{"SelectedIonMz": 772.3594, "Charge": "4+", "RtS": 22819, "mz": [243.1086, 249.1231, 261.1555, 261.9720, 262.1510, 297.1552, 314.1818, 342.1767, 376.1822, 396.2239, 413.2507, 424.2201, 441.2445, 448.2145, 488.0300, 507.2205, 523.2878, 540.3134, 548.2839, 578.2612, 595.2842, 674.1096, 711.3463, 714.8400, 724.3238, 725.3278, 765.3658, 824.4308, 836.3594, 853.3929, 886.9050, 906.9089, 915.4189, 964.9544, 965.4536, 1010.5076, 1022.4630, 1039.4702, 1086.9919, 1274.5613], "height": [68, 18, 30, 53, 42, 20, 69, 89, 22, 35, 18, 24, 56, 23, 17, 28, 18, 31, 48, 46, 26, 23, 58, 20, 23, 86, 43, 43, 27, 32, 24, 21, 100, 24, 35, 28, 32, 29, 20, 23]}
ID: GANVVVSDTAEDVGNETTAEFQKEFGESR
Assignment confidence: 0.99
Mods: none; Chemical formula: C129H200N36O52; Calculated monoisotopic mass: 3085.4112 Da; Mass error: -0.9 ppm; Share of listed intensity explained: 58%; From protein: 15-hydroxyprostaglandin dehydrogenase [NAD(+)] (TRIADDRAFT_37607, B3RVY5); Position in protein: 31-59; Order taken from the database: G1-N3, S7-A10, N15-E16, T18-K23, G26-E27, S28-R29
Marked peaks:
243.1086  b3
262.1510  y2
314.1818  a4
342.1767  b4
413.2507  a5
424.2201  b5-NH3
441.2445  b5
448.2145  y4
523.2878  b6-NH3
540.3134  b6
578.2612  y5-NH3
595.2842  y5
714.8400  y12 2+
724.3238  y6
765.3658  y13 2+
886.9050  y15 2+
906.9089  y16-NH3 2+
915.4189  y16 2+
964.9544  y17 2+
965.4536  y17 2+ M+1
1022.4630  y18 2+
1086.9919  y19 2+

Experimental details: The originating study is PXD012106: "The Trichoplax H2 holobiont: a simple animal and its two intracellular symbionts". The biological material was derived from Trichoplax sp. H2. The sample: material: whole animals. The digestion used trypsin. The spectra come from Q Exactive, and fragmentation was by HCD.